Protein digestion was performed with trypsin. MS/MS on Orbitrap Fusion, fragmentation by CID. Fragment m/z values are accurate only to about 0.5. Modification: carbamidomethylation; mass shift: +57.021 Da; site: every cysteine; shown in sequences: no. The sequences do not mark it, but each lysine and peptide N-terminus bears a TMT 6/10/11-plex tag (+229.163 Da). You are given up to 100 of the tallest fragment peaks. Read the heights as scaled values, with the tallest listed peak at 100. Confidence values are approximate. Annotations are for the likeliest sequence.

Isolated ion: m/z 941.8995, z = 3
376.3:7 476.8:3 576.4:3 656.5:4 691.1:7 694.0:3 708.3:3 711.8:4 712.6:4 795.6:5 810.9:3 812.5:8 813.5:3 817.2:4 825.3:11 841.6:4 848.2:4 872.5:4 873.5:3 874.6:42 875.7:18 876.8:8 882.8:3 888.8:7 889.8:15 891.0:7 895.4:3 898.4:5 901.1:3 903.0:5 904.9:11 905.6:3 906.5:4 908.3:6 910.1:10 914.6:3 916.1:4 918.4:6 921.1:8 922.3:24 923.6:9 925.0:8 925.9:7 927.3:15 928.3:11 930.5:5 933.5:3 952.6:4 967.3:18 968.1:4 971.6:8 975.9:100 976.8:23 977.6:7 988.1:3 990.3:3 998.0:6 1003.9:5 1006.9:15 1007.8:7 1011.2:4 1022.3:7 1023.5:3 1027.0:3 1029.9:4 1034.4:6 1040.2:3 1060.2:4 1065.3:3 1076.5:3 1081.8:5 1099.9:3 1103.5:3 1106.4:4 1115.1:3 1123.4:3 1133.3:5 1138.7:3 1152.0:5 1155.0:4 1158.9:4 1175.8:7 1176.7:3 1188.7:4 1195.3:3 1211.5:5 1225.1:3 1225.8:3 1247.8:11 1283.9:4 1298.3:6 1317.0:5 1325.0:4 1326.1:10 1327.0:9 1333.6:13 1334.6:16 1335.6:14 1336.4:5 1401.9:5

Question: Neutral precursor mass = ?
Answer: Neutral mass: 2822.677 Da; formula: (m/z − 1.00728) × 3.

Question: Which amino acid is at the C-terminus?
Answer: K, that is, lysine.

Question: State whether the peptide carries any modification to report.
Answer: No, there is none to report.

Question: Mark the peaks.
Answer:
mz,ion
656.5,b4+
825.3,b12++
874.6,y6+
875.7,y6+ iso1
975.9,b15++
1006.9,y16++ or b7+
1175.8,y9+
1176.7,y9+ iso1
1401.9,y11+

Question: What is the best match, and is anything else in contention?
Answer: TIVIRPPFLRPEVSDGQITVK
Assignment confidence: 0.99
Next best: none

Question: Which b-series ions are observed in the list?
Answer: b4, b12 and b15.

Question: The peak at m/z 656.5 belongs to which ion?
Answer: m/z 656.5 is due to b4+, that is, the first 4 residues (TIVI), charge 1+.